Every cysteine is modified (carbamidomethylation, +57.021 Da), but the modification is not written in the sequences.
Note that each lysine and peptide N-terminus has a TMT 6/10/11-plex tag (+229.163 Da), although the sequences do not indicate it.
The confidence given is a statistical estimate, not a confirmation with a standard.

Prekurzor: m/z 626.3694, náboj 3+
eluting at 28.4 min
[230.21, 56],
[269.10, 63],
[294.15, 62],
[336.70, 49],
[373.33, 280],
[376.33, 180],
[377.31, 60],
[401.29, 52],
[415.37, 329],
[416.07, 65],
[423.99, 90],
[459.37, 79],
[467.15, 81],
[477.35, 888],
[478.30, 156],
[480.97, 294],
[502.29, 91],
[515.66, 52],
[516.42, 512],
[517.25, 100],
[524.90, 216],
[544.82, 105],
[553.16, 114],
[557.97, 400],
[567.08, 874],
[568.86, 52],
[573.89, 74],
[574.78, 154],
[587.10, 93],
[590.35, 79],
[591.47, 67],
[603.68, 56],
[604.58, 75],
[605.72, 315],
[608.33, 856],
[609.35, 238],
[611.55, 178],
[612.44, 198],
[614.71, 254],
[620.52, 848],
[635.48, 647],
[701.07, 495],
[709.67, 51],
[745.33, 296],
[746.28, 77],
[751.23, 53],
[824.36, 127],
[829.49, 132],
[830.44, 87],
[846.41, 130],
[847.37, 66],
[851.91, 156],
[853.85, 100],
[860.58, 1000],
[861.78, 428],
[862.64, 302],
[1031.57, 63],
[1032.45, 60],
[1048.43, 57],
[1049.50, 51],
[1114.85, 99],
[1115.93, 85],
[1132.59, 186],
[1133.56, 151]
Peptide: KLEMATHMTK
Estimated confidence: confident
Other candidates: -
Calculated mass: 1876.0883 Da
Mass error: -1.0 ppm
Explained intensity: 64%
Backbone bonds with an ion: 8 of 9
Taxon: Mus musculus
Peak labels:
[230.21, 56] [?],
[269.10, 63] [?],
[294.15, 62] [b_1++],
[336.70, 49] [?],
[373.33, 280] [y_4++],
[376.33, 180] [y_1+],
[377.31, 60] [y_1+ 13C],
[401.29, 52] [?],
[415.37, 329] [b_3++],
[416.07, 65] [?],
[423.99, 90] [y_5++ or b_7+++],
[459.37, 79] [?],
[467.15, 81] [?],
[477.35, 888] [y_2+],
[478.30, 156] [y_2+ 13C],
[480.97, 294] [b_4++],
[502.29, 91] [?],
[515.66, 52] [?],
[516.42, 512] [b_5++],
[517.25, 100] [?],
[524.90, 216] [y_7++],
[544.82, 105] [?],
[553.16, 114] [?],
[557.97, 400] [b_6-H2O++],
[567.08, 874] [b_6++],
[568.86, 52] [?],
[573.89, 74] [?],
[574.78, 154] [?],
[587.10, 93] [?],
[590.35, 79] [y_3-H2O+],
[591.47, 67] [?],
[603.68, 56] [?],
[604.58, 75] [?],
[605.72, 315] [?],
[608.33, 856] [y_3+],
[609.35, 238] [y_3+ 13C],
[611.55, 178] [?],
[612.44, 198] [?],
[614.71, 254] [?],
[620.52, 848] [prec-H2O+++],
[635.48, 647] [b_7++],
[701.07, 495] [b_8++],
[709.67, 51] [?],
[745.33, 296] [y_4+],
[746.28, 77] [y_4+ 13C],
[751.23, 53] [?],
[824.36, 127] [?],
[829.49, 132] [b_3+],
[830.44, 87] [b_3+ 13C],
[846.41, 130] [y_5+],
[847.37, 66] [y_5+ 13C],
[851.91, 156] [?],
[853.85, 100] [?],
[860.58, 1000] [?],
[861.78, 428] [?],
[862.64, 302] [?],
[1031.57, 63] [b_5+],
[1032.45, 60] [?],
[1048.43, 57] [y_7+],
[1049.50, 51] [?],
[1114.85, 99] [?],
[1115.93, 85] [?],
[1132.59, 186] [b_6+],
[1133.56, 151] [b_6+ 13C]

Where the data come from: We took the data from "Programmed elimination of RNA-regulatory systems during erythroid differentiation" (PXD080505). The study's record names Homo sapiens and Mus musculus. The study asks how the CTLH (GID) ubiquitin ligase complex, directed by YPEL5, eliminates RNA-regulatory proteins during late erythropoiesis. These runs are the 12 basic reversed-phase fractions of one TMT-multiplexed proteomics experiment on sorted blood reticulocytes, apparently comparing mice deficient in UBE2H or MAEA (CTLH pathway components) with controls. Experimental condition: material: sorted blood reticulocytes; method: TMT multiplexed, SPS-MS3 with FAIMS; fraction: BPRP fraction 05. The proteins had been digested by trypsin. Fragmentation: CID. Fragment masses are of low resolution, good to about 0.5 m/z.